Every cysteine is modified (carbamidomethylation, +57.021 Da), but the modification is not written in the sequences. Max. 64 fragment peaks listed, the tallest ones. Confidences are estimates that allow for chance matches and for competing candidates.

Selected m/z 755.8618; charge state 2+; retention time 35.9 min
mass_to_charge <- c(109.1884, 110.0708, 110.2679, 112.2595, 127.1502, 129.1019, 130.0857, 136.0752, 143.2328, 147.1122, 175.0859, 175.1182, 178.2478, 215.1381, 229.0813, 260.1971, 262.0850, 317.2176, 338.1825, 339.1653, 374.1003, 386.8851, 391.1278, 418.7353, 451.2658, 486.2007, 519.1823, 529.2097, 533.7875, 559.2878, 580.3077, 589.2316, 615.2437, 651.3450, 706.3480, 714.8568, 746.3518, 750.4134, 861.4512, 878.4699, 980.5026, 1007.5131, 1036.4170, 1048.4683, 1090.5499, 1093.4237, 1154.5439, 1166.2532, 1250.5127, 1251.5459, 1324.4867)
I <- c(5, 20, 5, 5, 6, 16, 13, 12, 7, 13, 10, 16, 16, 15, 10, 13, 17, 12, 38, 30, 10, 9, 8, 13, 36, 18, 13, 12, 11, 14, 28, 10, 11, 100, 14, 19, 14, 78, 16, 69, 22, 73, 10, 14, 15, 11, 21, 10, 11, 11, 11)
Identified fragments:
175.12	y1 +R
338.18	y2 +Y
451.27	y3 +I
580.31	y4 +E
651.35	y5 +A
750.41	y6 +V
878.47	y7 +Q
1007.51	y8 +E
1154.54	y9 +M[Oxidation]
861.45	y7-NH3
1090.55	y9-CH4SO
339.17	b3-H2O
486.20	b4-H2O
615.24	b5-H2O
215.14	a2
262.09	internal-NM[Oxidation]
391.13	internal-NM[Oxidation]E
519.18	internal-NM[Oxidation]EQ
136.08	Imm-Y
Peptide call: ELNM[Oxidation]EQVAEIYR - 0.99
Elemental formula: C64H103N17O23S
Precursor mass error: -2.8 ppm
Intensity explained: 62%
Cleavages seen: 9 of 11
Residues the ladder does not order: E1-N3

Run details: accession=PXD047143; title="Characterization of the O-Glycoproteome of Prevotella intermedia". The biological material was derived from Prevotella intermedia ATCC 25611 = DSM 20706. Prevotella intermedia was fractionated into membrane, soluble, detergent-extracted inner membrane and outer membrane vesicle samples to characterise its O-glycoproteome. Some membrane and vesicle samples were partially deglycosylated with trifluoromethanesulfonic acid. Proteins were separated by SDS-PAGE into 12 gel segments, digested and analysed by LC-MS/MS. The sample: strain: ATCC 25611. Proteolytic enzyme: trypsin. Recorded on Orbitrap Fusion Lumos.